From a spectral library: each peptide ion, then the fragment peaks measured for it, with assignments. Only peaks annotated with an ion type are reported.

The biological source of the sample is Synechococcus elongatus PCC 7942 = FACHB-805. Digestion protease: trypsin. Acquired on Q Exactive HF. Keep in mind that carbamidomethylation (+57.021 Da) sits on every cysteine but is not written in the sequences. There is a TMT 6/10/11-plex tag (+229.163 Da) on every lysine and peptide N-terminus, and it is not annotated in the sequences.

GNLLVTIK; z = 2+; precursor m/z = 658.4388
230.1704:100 = tag ion
287.1919:11 = b1
373.2405:6 = a2
376.2759:54 = y1
401.2348:22 = b2
486.3240:23 = a3
489.3600:15 = y2
514.3192:30 = b3
590.4077:24 = y3
599.4073:7 = a4
627.4030:40 = b4
649.9269:5 = precursor-NH3++
689.4760:17 = y4
726.4728:22 = b5
802.5605:9 = y5
809.5096:6 = b6-H2O
827.5190:13 = b6
How sure: confident

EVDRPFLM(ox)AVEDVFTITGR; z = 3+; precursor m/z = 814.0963
112.0874:11 = R-NH3 immonium
120.0812:45 = F immonium
158.0927:20 = y1-NH3
175.1192:59 = y1
230.1705:100 = tag ion
316.1617:11 = y3-NH3
359.2130:14 = b1
365.2087:14 = b4++
405.2215:12 = b5-NH3++
430.2876:10 = a2
547.3205:9 = y5
573.3092:21 = b3
694.3887:15 = y6
712.3830:20 = b4-NH3
792.7644:100 = precursor-CH4SO+++
824.4168:22 = b12++
873.9507:9 = b13++
908.4846:13 = y8
956.5037:15 = b6-NH3
1037.5270:18 = y9
1136.5952:12 = y10
1207.6321:14 = y11
1290.6705:14 = y12-CH4SO
1647.8777:11 = y15-CH4SO
How sure: confident

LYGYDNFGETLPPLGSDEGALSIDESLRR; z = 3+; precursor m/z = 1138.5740
112.0875:12 = R-NH3 immonium
120.0813:51 = F immonium
136.0760:13 = Y immonium
159.0768:10 = internal GE-CO
175.1193:100 = y1
187.0717:12 = internal GE
201.1236:12 = internal LS
230.1706:94 = tag ion
270.1087:16 = internal GET-H2O
288.1193:12 = internal GET
315.2597:27 = a1
330.6933:43 = y5++
343.2546:48 = b1
506.3182:25 = b2
531.3368:11 = y4
563.3398:20 = b3
567.2779:21 = internal PPLGSD
608.8361:15 = y11++
660.3790:28 = y5
673.3577:31 = y12++
726.4023:20 = b4
841.4301:50 = b5
947.4911:11 = y18-H2O++
947.9829:21 = y18-NH3++
955.4730:46 = b6
956.4891:45 = y18++
1102.5409:21 = b7
1159.5648:13 = b8
1288.6042:21 = b9
1371.6427:13 = b10-H2O
1389.6547:22 = b10
1502.7377:14 = b11
How sure: confident

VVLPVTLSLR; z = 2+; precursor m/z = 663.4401
112.0874:6 = R-NH3 immonium
158.0927:15 = y1-NH3
175.1192:50 = y1
230.1705:100 = tag ion
280.1659:7 = internal PVT-H2O
298.1763:6 = internal PVT
301.2439:22 = a1
329.2387:32 = b1
428.3073:30 = b2
490.3228:7 = y9-H2O++
541.3915:33 = b3
737.5125:11 = b5
785.4879:21 = y7
838.5608:6 = b6
898.5723:10 = y8
997.6414:19 = y9
How sure: confident

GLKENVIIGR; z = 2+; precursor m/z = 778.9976
112.0874:15 = R-NH3 immonium
157.1085:7 = y1-H2O
158.0925:18 = y1-NH3
175.1191:74 = y1
215.1142:7 = y2-NH3
230.1703:100 = tag ion
232.1406:21 = y2
287.1918:11 = b1
328.1979:6 = y3-NH3
345.2244:13 = y3
372.2807:9 = a2
400.2755:7 = b2
458.3082:10 = y4
500.8133:36 = b5++
550.3477:69 = b6++
557.3776:9 = y5
606.8897:74 = b7++
635.9073:6 = y9++
663.4317:32 = b8++
671.4200:26 = y6
691.9431:9 = b9++
757.5354:9 = b3
769.9934:9 = precursor-H2O++
770.4856:55 = precursor-NH3++
800.4604:8 = y7
886.5777:10 = b4
1000.6204:19 = b5
1071.6914:12 = a6
1099.6886:21 = b6
1157.7180:8 = y8
1212.7725:16 = b7
1325.8510:6 = b8
How sure: confident

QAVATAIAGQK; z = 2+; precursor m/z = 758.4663
230.1704:100 = tag ion
242.1500:5 = internal AVA
330.2340:12 = a1
358.2289:33 = b1
376.2758:22 = y1
401.2708:6 = a2
429.2661:31 = b2
500.3394:5 = a3
504.3344:5 = y2
528.3347:24 = b3
561.3560:17 = y3
599.3715:15 = b4
632.3930:19 = y4
700.4211:10 = b5
745.4774:7 = y5
753.4448:5 = b6-H2O
771.4564:13 = b6
816.5147:7 = y6
884.5408:7 = b7
917.5629:7 = y7
988.5978:10 = y8
1087.6681:4 = y9
1088.6699:4 = y9 M+1
1158.7074:5 = y10
1159.7091:5 = y10 M+1
How sure: confident